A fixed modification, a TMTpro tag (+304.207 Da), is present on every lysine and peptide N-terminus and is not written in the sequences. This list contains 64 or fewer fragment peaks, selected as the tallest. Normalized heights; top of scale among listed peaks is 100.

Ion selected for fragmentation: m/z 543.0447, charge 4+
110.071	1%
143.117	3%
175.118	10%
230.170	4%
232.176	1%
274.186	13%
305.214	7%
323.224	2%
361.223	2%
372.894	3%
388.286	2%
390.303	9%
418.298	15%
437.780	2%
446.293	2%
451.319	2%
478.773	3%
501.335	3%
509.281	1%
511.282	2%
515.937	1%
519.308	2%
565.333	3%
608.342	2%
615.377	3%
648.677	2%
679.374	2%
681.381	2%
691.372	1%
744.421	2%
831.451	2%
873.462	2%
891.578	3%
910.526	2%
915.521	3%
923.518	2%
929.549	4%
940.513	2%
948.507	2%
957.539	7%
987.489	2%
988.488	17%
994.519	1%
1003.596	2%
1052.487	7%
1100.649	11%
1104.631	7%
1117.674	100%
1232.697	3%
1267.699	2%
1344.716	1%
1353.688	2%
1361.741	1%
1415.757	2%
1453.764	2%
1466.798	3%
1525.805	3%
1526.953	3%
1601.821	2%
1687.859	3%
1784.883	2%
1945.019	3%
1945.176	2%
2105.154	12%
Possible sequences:
#1 IM[Oxidation]NEEDPEKQRR: firm
Theoretical neutral mass: 2168.1505 Da
Matched intensity: 64%
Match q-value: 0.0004
Taxon: Mus musculus
Precursor neutral mass: 2168.150 Da
Peak annotations:
175.118 → y1
305.214 → tag ion
390.303 → a1
418.298 → b1
437.780 → y4-NH3++
446.293 → y4++
501.335 → b2-CH4SO
565.333 → b2
608.342 → y7-NH3++
615.377 → b3-CH4SO
679.374 → b3
681.381 → y8++
744.421 → b4-CH4SO
873.462 → b5-CH4SO
891.578 → y4
988.488 → b6-CH4SO
1003.596 → y5-NH3
1052.487 → b6
1100.649 → y6-NH3
1117.674 → y6
1232.697 → y7
1344.716 → y8-NH3
1361.741 → y8
1687.859 → y11-CH4SO

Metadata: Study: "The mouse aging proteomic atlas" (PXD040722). Sample organism: Mus musculus. Sample conditions: strain: C57BL/6J; genotype: wild type; mixed in run: ages 6, 15, 24 and 30 months. Protease: trypsin. Data acquired on Orbitrap Fusion Lumos.